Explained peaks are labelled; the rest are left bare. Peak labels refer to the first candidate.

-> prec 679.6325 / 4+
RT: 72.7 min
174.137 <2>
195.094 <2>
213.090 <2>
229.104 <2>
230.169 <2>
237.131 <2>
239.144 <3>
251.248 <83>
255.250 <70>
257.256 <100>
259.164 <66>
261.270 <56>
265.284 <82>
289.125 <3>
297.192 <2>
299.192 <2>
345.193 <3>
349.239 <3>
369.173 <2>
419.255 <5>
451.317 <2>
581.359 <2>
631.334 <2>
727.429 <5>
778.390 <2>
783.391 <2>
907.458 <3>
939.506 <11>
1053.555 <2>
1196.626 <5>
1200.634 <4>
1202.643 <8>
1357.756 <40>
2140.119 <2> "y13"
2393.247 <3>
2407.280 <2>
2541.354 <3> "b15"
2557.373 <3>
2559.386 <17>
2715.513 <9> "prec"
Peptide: [+304.2071]-SLAQADAEK[+304.2071]QK[+304.2071]EEAER
Probability: 60%
Observed mass: 2714.501 Da

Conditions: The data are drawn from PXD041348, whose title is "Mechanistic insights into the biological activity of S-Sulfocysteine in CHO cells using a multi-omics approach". The sample derives from Cricetulus griseus. Experimental condition: run type: fraction series; strain: CHO-K1 GS; material: cells; extract: tryptic peptides, high pH reversed-phase fraction; fraction: fraction 2. Enzymatic digestion was performed using trypsin. The mass spectrometer used for acquisition was timsTOF Pro.